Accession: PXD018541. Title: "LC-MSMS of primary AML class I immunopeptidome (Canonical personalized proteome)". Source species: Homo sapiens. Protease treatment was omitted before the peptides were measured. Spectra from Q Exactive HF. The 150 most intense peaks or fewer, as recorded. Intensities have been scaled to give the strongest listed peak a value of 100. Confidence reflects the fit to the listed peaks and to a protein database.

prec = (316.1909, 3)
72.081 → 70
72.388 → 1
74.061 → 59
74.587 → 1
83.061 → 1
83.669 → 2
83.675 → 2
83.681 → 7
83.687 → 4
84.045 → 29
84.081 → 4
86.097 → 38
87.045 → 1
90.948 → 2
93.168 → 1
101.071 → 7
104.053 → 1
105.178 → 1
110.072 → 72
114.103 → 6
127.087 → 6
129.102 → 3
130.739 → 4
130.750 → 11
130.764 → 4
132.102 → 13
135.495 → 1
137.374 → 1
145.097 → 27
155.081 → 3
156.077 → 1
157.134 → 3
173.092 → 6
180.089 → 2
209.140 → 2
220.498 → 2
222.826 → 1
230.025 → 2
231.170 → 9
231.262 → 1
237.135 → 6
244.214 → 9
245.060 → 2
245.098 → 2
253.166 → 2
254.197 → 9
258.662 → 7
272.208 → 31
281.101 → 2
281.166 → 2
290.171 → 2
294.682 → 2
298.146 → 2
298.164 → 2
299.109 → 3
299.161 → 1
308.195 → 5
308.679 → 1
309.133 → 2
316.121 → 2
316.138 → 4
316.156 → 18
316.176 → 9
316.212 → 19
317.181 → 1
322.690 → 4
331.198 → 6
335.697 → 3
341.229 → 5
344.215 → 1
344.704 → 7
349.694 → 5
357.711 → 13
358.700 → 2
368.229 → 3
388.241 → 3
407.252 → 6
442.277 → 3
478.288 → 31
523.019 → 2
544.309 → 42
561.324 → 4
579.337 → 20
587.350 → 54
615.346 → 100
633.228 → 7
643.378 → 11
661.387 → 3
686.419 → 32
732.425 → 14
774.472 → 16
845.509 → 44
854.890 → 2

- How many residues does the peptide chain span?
  Peptide length = 8 residues.

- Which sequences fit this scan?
  TAIRHHVL, probability 99%

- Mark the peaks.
  72.081 V immonium, 74.061 a1, 86.097 L/I immonium, 110.072 H immonium, 132.102 y1, 145.097 a2, 155.081 b2-H2O, 173.092 b2, 209.140 int(HV-CO), 231.170 y2, 237.135 int(HV), 281.166 b5-H2O²⁺, 290.171 b5²⁺, 331.198 y5²⁺, 341.229 int(AIR), 349.694 b6-H2O²⁺, 358.700 b6²⁺, 368.229 y3, 407.252 int(IRH), 442.277 b4, 478.288 int(AIRH), 544.309 int(IRHH), 561.324 b5-H2O, 579.337 b5, 661.387 y5, 774.472 y6, 845.509 y7